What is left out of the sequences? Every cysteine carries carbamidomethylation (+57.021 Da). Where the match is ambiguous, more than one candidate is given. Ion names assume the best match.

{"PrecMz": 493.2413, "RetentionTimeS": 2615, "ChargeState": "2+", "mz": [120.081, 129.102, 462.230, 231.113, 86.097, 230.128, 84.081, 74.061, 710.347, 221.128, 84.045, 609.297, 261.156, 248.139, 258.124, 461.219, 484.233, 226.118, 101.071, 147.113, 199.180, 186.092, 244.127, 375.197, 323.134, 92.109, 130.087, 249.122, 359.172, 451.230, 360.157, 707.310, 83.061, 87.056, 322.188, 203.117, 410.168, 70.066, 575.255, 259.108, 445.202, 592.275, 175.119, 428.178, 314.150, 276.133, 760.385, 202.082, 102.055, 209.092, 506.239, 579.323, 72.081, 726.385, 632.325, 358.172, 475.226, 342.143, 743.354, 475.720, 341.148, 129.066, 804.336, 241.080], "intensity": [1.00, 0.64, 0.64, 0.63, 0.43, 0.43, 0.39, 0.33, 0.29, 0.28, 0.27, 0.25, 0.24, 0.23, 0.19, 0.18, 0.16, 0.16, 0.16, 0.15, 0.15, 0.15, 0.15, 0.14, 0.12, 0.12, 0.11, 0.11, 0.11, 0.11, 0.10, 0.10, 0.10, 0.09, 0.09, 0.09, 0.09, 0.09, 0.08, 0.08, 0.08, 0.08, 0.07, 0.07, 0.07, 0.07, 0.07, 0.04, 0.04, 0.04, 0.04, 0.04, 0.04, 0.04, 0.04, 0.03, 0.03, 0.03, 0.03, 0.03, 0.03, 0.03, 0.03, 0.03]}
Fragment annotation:
  147.113 y1
  261.156 y2
  375.197 y3
  462.230 y4
  609.297 y5
  710.347 y6
  276.133 b2
  129.102 y1-18
  130.087 y1-17
  244.127 y2-17
  358.172 y3-17
  445.202 y4-17
  592.275 y5-17
  258.124 b2-18
  259.108 b2-17
  359.172 b3-18
  360.157 b3-17
  506.239 b4-18
  707.310 b6-18
  101.071 a1
  248.139 a2
  484.233 precursor-18^2
  202.082 int(SN)
  221.128 int(FT-28)
  231.113 int(FT-18)
  249.122 int(FT)
  74.061 T immonium
  84.045 Q-17 immonium
  84.081 K-17 immonium
  87.056 N immonium
  120.081 F immonium
Candidates:
  QFTFSNNK | 99%
Elemental formula: C44H64N12O14; Mass error: +1.6 ppm; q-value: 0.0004; Protein: Glucosidase II subunit alpha (MEDL_10364, A0A8S3QER1); Protein positions: 823-830; Neutral mass: 984.468 Da; Order taken from the database: Q1-F2

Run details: Biological source: Mytilus edulis. Recorded for this sample: material: digestive gland mitochondria; extract: phosphoprotein enrichment; treatment: hypoxia-reoxygenation (10 min anoxia, 15 min reoxygenation). The proteins were cleaved with trypsin. Note that the instrument was Q Exactive.